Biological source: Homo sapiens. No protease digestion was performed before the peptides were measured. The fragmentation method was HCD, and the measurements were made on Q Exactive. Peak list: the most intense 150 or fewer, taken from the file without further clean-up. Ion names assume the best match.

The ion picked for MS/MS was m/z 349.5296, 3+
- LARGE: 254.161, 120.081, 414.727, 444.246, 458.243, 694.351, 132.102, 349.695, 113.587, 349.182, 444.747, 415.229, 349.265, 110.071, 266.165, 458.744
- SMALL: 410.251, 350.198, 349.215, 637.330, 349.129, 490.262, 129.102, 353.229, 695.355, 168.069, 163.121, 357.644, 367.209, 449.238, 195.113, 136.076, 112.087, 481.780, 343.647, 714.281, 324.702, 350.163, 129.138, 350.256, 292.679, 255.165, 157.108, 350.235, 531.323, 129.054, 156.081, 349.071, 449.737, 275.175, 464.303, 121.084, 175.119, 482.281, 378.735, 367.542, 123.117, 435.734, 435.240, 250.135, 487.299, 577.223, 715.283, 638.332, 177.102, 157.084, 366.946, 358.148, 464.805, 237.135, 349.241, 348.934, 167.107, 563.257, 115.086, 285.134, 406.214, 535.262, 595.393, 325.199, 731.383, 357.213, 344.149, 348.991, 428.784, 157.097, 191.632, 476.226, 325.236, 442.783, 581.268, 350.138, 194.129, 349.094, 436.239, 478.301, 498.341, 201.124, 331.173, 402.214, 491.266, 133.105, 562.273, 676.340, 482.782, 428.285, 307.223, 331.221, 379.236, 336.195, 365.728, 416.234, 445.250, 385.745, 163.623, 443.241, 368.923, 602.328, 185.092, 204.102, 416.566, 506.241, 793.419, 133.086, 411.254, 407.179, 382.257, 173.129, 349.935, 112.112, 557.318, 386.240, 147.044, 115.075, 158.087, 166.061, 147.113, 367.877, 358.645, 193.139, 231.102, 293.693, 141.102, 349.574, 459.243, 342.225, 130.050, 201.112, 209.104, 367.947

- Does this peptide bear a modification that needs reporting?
  No, there is none to report.

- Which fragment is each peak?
  immonium R-NH3 112.087; immonium F 120.081; immonium F isotope 121.084; internal VG-CO 129.102; y1 132.102; y1 isotope 133.105; internal VG 157.097; y2-H2O 201.124; b2-NH3 237.135; b2 254.161; b2 isotope 255.165; a3 325.236; b3 353.229; b6^2+ 357.213; a4 382.257; b7-NH3^2+ 406.214; b4 410.251; b4 isotope 411.254; b7^2+ 414.727; b7^2+ isotope 415.229; b8-H2O^2+ 449.238; b8-H2O^2+ isotope 449.737; b8^2+ 458.243; b8^2+ isotope 458.744; b8^2+ 2nd isotope 459.243; internal GFRD 476.226; y4 490.262; y4 isotope 491.266; b5 557.318; y5 637.330; y5 isotope 638.332; y6-H2O 676.340; y6 694.351; y6 isotope 695.355; y7 793.419

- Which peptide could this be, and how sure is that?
  RPVGFRDSL (99%)